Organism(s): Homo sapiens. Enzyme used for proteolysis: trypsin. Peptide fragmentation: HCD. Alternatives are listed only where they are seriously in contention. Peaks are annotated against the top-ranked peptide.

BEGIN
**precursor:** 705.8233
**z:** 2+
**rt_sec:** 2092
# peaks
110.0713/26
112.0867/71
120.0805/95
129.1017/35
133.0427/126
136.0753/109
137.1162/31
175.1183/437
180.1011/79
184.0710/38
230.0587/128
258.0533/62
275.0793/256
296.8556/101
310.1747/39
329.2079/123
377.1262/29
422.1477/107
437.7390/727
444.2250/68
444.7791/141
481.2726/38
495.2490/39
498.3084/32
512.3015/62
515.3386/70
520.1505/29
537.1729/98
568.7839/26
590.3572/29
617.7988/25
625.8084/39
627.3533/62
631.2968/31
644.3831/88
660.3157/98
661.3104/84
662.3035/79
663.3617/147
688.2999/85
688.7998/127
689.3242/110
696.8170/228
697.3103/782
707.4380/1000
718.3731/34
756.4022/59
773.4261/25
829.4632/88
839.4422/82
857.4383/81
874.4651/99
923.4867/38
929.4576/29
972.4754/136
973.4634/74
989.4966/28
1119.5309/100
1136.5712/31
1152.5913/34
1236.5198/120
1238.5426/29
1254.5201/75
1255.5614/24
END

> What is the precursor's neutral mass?
It is 1409.632 Da, since (m/z − 1.00728) × 2 gives that value.

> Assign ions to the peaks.
112.09,immonium R-NH3
120.08,immonium F
133.04,a1
175.12,y1
258.05,b2-NH3
275.08,b2
422.15,b3
437.74,y7++
495.25,y8++
498.31,y4-NH3
515.34,y4
520.15,b4-NH3
537.17,b4
568.78,y9++
625.81,y10++
627.35,y5-NH3
644.38,y5
696.82,precursor-H2O++
697.31,precursor-NH3++
756.40,y6-NH3
773.43,y6
857.44,y7-NH3
874.47,y7
972.48,y8-NH3
989.50,y8
1119.53,y9-NH3
1136.57,y9
1236.52,b10

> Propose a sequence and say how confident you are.
C[Carbamidomethyl]NFDTEEALRR
Confidence: 0.99
Other candidates: nothing close

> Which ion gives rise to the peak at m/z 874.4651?
Ion y7 is the peak at m/z 874.4651: the last 7 residues (TEEALRR), charge 1+.